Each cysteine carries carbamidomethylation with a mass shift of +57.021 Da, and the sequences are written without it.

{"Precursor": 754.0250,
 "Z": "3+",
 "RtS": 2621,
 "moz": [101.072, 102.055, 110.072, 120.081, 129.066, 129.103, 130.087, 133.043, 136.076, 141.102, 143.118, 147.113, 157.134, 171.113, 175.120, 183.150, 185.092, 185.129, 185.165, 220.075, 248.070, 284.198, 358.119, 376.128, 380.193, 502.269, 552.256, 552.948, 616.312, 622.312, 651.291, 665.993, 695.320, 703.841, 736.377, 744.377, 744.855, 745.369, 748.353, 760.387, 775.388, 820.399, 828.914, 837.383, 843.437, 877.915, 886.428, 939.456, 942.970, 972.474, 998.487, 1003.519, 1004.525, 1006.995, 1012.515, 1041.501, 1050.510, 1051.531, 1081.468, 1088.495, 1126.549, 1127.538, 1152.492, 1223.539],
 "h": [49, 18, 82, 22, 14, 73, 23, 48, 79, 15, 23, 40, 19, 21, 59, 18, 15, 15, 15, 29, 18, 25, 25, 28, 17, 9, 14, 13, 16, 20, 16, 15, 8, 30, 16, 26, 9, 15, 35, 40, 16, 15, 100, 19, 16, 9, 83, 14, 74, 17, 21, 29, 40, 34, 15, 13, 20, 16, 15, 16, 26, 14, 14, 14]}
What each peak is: y1 +R = 175.120, y4 +AQQ = 502.269, y5 +N = 616.312, y6 +Q = 744.377, y7 +V = 843.437, y8 +E = 972.474, y10 2+ +RD = 622.312, y11 2+ +Y = 703.841, y12 2+ +L = 760.387, y13 2+ +H = 828.914, y14 2+ +D = 886.428, y15 2+ +L = 942.970, y16 2+ +Q = 1006.995, y17 2+ +S = 1050.510, b2 +CS = 248.070, b3 +Q = 376.128, y11-NH3 2+ = 695.320, y13-NH3 2+ = 820.399, y14-NH3 2+ = 877.915, y16-NH3 2+ = 998.487, y17-H2O 2+ = 1041.501, b3-H2O = 358.119, a1 = 133.043, a2 = 220.075, precursor-NH3 3+ = 748.353, Q immonium = 101.072, E immonium = 102.055, H immonium = 110.072, Y immonium = 136.076
Candidate: CSQLDHLYRDEVQNAQQR 0.99
Molecular formula: C92H146N32O33S
Bonds covered: 14 of 17
Source protein: Nitric oxide synthase 3 (NOS3, P29474)
Organism: Homo sapiens
Measured neutral mass: 2259.053 Da

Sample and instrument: Organism of origin: Homo sapiens. The sample: material: liver tissue; method: LC-MS/MS, Q Exactive HF. Proteins were digested with trypsin. The data were collected using HCD fragmentation.